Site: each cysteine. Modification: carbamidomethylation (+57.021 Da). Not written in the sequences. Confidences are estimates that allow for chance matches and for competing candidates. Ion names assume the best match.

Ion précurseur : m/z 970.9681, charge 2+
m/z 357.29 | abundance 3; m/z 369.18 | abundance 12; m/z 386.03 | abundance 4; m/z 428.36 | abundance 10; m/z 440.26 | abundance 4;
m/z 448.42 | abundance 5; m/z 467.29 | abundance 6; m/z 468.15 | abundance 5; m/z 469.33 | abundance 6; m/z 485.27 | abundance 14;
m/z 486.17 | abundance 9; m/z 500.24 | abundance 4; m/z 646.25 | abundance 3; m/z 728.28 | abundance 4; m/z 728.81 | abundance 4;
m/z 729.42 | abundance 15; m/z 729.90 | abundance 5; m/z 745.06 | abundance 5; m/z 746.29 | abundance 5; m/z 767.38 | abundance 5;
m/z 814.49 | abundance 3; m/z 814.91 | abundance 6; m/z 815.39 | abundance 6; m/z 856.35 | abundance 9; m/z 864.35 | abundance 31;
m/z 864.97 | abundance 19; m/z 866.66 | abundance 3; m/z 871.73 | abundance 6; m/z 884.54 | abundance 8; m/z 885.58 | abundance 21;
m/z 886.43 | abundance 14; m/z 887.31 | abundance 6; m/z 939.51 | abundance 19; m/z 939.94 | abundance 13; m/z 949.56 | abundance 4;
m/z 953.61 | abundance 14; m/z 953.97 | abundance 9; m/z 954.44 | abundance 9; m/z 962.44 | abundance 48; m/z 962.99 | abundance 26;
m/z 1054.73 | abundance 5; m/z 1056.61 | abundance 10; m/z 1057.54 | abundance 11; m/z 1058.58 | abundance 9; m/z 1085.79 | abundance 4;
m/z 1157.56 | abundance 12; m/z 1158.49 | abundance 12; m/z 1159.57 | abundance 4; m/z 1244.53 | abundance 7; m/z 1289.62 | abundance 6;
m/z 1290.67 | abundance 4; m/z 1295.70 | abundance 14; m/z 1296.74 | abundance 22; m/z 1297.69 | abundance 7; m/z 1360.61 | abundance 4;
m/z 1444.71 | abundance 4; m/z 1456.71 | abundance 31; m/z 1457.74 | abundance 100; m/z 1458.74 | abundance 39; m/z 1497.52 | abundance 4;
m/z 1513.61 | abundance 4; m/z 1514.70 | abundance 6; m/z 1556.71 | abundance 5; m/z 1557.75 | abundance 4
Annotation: 428.36 y4, 884.54 y9, 500.24 y10++ +D, 1056.61 y11 +G, 1157.56 y12 +T, 1456.71 y15 +PAM, 871.73 y18++ +GEV, 485.27 b5, 885.58 b9, 1057.54 b11 +GD, 1513.61 b16, 866.66 y9-H2O, 369.18 b4-NH3, 467.29 b5-H2O, 767.38 b8-NH3, 962.44 prec-H2O++, 886.43 b9 iso1, 1058.58 b11 iso1
Shortlist:
1. QAGEVPAMTGDGVNDAPALK (90%)
Modifications: none
Calculated monoisotopic mass: 1939.9309 Da
Explained intensity: 31%
Bonds covered: 7 of 19
Protein: P-type Ca(2+) transporter (AB1Y20_021595, A0AB34JMQ3)
Measured neutral mass: 1939.922 Da

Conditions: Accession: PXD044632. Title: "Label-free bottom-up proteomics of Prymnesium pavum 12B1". Species: Prymnesium parvum. Experimental condition: strain: 12B1; material: lyophilized cell pellet; extract: tryptic peptides (urea/SDS lysate). Enzymatic digestion was performed using trypsin. The mass spectrometer used was Orbitrap Fusion, with CID as the fragmentation method. Low-resolution MS/MS; allow 0.5 m/z on fragment masses.